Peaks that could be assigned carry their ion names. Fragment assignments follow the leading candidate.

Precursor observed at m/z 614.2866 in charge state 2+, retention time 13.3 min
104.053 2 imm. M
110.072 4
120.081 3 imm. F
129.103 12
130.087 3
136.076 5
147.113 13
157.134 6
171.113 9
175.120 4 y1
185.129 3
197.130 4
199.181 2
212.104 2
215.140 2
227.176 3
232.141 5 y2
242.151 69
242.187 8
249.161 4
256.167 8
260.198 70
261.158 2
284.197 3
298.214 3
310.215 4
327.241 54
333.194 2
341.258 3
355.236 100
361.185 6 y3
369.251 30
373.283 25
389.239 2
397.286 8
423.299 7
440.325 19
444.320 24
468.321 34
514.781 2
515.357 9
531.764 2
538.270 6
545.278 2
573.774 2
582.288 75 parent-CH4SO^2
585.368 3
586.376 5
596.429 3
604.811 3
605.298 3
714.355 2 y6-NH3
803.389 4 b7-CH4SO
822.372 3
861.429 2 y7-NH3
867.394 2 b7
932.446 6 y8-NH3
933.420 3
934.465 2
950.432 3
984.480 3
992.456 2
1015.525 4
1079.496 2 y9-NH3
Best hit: MM[Oxidation]AFVRDEGR - toss-up, 45% / M[Oxidation]MAFVRDEGR - toss-up, 40%
The peaks do not settle the modification site.
Source protein: Vitamin B12-dependent ribonucleotide reductase (DVU_3379, Q725P5)
Position in protein: 416-425
Taxon: Nitratidesulfovibrio vulgaris
Measured neutral mass: 1226.559 Da

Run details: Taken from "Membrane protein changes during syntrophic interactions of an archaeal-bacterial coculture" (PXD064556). The study's record names Nitratidesulfovibrio vulgaris str. Hildenborough and Methanococcus maripaludis S2. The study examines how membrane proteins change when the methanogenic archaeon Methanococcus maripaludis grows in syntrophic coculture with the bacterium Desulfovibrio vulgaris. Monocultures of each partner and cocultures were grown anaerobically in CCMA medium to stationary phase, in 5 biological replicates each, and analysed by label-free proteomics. Protease used: trypsin. Which instrument and fragmentation? Orbitrap Exploris 480 and HCD.